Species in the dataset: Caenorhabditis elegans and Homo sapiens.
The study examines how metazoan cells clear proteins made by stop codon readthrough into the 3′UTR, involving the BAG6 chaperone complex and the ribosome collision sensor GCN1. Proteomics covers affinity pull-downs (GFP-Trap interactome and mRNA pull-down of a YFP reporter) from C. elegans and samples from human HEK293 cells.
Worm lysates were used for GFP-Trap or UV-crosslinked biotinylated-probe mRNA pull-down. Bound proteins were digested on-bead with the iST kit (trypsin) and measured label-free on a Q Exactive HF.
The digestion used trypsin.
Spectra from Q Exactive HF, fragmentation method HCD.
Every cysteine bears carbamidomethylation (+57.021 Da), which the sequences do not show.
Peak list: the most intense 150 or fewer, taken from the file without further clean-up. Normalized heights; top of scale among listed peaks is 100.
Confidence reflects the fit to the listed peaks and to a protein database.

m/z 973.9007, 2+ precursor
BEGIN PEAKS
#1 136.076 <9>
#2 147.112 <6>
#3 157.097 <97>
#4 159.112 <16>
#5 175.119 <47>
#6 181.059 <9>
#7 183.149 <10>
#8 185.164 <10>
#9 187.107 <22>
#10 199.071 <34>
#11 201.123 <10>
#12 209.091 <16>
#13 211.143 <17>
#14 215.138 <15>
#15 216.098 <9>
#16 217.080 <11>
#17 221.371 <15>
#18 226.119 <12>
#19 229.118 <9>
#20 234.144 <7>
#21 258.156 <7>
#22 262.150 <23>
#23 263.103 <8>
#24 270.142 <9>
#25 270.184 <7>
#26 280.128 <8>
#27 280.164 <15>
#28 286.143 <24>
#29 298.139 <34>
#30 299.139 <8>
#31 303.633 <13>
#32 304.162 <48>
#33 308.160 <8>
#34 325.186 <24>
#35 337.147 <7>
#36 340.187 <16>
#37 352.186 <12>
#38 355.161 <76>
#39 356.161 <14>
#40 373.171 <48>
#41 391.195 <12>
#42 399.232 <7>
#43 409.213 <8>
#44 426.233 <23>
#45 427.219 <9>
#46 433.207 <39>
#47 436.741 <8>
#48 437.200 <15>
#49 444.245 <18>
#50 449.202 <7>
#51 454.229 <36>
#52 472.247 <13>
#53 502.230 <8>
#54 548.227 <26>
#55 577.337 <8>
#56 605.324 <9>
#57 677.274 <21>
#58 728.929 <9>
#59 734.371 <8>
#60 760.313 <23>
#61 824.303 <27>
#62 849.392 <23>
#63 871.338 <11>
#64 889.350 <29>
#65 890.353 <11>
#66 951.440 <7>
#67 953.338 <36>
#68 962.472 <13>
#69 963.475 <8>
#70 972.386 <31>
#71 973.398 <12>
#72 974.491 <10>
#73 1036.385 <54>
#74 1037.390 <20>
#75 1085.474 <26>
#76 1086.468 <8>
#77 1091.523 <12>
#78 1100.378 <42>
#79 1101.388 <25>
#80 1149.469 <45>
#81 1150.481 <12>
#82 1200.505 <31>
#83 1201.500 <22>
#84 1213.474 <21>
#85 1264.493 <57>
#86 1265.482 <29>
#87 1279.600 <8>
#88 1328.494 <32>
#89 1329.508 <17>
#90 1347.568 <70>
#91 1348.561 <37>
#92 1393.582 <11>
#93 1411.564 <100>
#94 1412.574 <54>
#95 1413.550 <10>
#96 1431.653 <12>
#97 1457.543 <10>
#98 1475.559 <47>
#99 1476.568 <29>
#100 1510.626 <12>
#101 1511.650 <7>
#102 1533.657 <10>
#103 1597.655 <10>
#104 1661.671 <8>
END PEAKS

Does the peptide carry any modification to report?
Yes - oxidation on M9 and oxidation on M11.

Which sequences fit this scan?
GVESVFDIM(+15.99)EM(+15.99)EDEER (almost certain)

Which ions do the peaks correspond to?
175.119 [y1]; 304.162 [y2]; 433.207 [y3]; 548.227 [y4]; 677.274 [y5]; 824.303 [y6]; 953.338 [y7]; 1100.378 [y8]; 1213.474 [y9]; 1328.494 [y10]; 1475.559 [y11]; 1661.671 [y13]; 157.097 [b2]; 286.143 [b3]; 373.171 [b4]; 472.247 [b5]; 760.313 [y6-CH4SO]; 889.350 [y7-CH4SO]; 1036.385 [y8-CH4SO]; 1149.469 [y9-CH4SO]; 1264.493 [y10-CH4SO]; 1411.564 [y11-CH4SO]; 1457.543 [y11-H2O]; 355.161 [b4-H2O]; 454.229 [b5-H2O]; 444.245 [a5]; 449.202 [internal SVFD]; 890.353 [y7-CH4SO+i]; 1037.390 [y8-CH4SO+i]; 1101.388 [y8+i]; 1150.481 [y9-CH4SO+i]; 1329.508 [y10+i]; 1412.574 [y11-CH4SO+i]; 1476.568 [y11+i]

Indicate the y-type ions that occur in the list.
y1, y2, y3, y4, y5, y6, y7, y8, y9, y10, y11 and y13.

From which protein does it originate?
U5 small nuclear ribonucleoprotein 200 kDa helicase (SNRNP200, O75643, Homo sapiens), residues 1978 to 1993.